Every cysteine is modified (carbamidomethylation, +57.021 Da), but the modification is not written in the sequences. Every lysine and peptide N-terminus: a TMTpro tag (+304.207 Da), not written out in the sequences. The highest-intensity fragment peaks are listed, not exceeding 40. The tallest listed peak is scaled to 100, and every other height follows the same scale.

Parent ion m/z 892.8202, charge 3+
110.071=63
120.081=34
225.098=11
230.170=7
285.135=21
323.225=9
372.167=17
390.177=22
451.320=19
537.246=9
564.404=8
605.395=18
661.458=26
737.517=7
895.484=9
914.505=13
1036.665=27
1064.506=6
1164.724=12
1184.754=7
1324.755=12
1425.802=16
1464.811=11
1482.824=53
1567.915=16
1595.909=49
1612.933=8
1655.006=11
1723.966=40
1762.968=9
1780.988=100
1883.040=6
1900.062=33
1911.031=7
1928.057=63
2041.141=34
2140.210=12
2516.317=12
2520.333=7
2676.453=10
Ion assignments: y3 = 390.177; y4 = 537.246; b1 = 737.517; b4 = 1036.665; b5 = 1164.724; b6 = 1324.755; b7 = 1425.802; b8 = 1482.824; b9 = 1595.909; b10 = 1723.966; b11 = 1780.988; b12 = 1928.057; b13 = 2041.141; b14 = 2140.210; y3-H2O = 372.167; b8-H2O = 1464.811; b11-H2O = 1762.968; b12-NH3 = 1911.031; a9 = 1567.915; a12 = 1900.062; p = 2676.453; internal-HS = 225.098; internal-FH = 285.135; immonium H = 110.071; immonium F = 120.081
Best match: KLADQCTGLQGFLVFHSF 99%
Modifications: only the fixed ones; Formula: C111[13C]14H192N26[15N]4O32S; Theoretical neutral mass: 2675.4391 Da; Error: -0.1 ppm; Share of listed intensity explained: 81%; Measured neutral mass: 2675.439 Da

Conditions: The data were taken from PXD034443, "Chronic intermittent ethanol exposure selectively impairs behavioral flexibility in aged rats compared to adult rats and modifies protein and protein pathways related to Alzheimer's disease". Sample organism: Rattus norvegicus. Conditions of this sample: material: hippocampus; time: aged (70 weeks old at start); tmt mix: ethanol gavage and water gavage rats; fraction: 20. Digestion was done with trypsin. For these measurements the instrument was Q Exactive HF.